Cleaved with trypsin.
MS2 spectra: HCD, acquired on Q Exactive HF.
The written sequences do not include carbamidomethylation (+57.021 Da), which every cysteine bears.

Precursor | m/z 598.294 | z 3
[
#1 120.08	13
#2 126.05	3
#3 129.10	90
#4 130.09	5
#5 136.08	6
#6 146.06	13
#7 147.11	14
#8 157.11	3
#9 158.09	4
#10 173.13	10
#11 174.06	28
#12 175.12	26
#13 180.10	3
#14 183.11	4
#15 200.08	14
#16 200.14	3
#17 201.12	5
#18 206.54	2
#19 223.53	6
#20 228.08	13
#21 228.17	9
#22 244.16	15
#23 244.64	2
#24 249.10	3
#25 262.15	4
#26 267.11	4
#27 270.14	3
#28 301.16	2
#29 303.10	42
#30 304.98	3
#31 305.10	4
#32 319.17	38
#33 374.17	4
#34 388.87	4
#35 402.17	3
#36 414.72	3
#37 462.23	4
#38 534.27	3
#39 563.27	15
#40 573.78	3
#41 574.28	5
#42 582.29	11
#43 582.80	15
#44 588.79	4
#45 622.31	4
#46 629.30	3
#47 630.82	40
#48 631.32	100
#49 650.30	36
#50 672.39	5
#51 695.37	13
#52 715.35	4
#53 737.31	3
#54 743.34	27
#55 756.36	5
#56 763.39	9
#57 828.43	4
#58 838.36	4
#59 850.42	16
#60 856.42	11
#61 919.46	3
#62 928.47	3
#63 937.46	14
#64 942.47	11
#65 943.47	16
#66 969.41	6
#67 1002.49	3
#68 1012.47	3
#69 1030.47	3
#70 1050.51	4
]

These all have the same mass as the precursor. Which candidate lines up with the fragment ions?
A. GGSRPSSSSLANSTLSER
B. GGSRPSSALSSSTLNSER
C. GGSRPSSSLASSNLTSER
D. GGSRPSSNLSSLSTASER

D = GGSRPSSNLSSLSTASER.

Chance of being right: 0.99
Fragment ions: 157.11: y1-H2O, 158.09: y1-NH3, 175.12: y1, 301.16: GSR internal, 374.17: y3-NH3, 462.23: y4, 563.27: y5, 573.78: y11-H2O++, 574.28: y11-NH3++, 582.80: y11++, 629.30: b7, 650.30: y6, 715.35: a8, 743.34: b8, 763.39: y7, 828.43: a9, 850.42: y8, 856.42: b9, 919.46: y9-H2O, 937.46: y9, 943.47: b10, 1012.47: b11-H2O